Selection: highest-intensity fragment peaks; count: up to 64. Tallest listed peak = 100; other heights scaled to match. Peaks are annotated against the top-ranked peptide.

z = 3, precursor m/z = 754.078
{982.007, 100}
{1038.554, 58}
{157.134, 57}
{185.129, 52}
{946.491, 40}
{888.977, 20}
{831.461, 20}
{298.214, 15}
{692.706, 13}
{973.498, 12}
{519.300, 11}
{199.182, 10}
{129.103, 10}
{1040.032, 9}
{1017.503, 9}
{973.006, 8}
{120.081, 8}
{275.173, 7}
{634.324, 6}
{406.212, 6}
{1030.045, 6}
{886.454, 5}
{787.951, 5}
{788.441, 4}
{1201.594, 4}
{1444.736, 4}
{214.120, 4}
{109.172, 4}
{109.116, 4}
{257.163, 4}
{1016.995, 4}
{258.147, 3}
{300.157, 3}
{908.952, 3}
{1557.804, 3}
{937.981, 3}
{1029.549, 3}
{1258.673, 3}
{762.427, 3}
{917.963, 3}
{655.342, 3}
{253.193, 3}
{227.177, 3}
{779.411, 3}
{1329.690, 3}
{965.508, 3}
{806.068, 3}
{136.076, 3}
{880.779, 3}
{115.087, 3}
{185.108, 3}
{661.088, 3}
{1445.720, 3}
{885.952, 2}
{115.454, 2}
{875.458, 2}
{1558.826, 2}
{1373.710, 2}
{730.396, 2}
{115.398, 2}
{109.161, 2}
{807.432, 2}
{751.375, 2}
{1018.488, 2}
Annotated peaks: 275.173 is y2; 406.212 is y3; 519.300 is y4; 634.324 is y5; 762.427 is y6; 787.951 is y13 2+; 831.461 is y14 2+; 888.977 is y15 2+; 946.491 is y16 2+; 982.007 is y17 2+; 1038.554 is y18 2+; 692.706 is y18 3+; 730.396 is y19 3+; 185.129 is b2; 298.214 is b3; 129.103 is y1-H2O; 257.163 is y2-H2O; 258.147 is y2-NH3; 937.981 is y16-NH3 2+; 973.006 is y17-H2O 2+; 973.498 is y17-NH3 2+; 1029.549 is y18-H2O 2+; 1030.045 is y18-NH3 2+; 157.134 is a2; 199.182 is internal LI-CO; 227.177 is internal LI; 300.157 is internal IAD
Likeliest peptide: ALIADDSGLIREMLKDLMQK
Confidence: 99%
Alternative assignments: none close
Intensity explained: 79%
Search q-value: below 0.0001
Protein: Chemotaxis protein CheV (cheV-1, Q72G07)
Organism: Nitratidesulfovibrio vulgaris
Neutral mass: 2259.212 Da
Order not shown by the fragments: G8-L14, Q19-K20

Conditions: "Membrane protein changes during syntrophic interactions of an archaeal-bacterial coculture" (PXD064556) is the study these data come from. Organisms in this study: Nitratidesulfovibrio vulgaris str. Hildenborough and Methanococcus maripaludis S2. Digestion of the proteins employed trypsin. Setup: Orbitrap Exploris 480, HCD.